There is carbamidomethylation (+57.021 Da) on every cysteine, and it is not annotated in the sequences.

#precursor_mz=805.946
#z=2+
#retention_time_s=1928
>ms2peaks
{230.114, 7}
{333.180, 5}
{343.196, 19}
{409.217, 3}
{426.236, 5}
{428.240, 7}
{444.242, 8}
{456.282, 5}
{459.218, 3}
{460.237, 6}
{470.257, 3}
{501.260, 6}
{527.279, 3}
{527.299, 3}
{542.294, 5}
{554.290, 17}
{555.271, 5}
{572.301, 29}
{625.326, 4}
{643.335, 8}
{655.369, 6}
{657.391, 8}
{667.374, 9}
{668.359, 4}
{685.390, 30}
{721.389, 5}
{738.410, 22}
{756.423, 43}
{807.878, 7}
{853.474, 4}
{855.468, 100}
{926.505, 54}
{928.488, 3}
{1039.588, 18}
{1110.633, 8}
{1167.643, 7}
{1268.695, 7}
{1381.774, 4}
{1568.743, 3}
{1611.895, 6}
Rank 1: TQITGAIAPPTVQGTR, confident, 99%
Chemical formula: C69H119N21O23
Matched intensity: 85%
Bonds covered: 8 of 15
Protein match: TonB dependent receptor (CCNA_02743, A0A0H3C9W4)
Observed mass: 1609.877 Da
Residues whose order the peaks leave open: T1-Q2, P10-R16
Assignments: {"b2": 230.114, "b3": 343.196, "b4-H2O": 426.236, "y8 2+": 428.240, "b4": 444.242, "b5": 501.260, "y5-H2O": 542.294, "b6-H2O": 554.290, "b6-NH3": 555.271, "b6": 572.301, "a7": 657.391, "b7-H2O": 667.374, "b7-NH3": 668.359, "b7": 685.390, "b8-H2O": 738.410, "b8": 756.423, "b9": 853.474, "y8": 855.468, "y9": 926.505, "y10": 1039.588, "y11": 1110.633, "y12": 1167.643, "y13": 1268.695, "y14": 1381.774}

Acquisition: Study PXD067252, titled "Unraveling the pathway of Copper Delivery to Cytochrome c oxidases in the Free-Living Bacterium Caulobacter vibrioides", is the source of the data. In terms of species, the sample is from Caulobacter vibrioides NA1000. Recorded for this sample: strain: NA1000; material: whole cells. enzyme=trypsin. MS instrument: timsTOF Pro.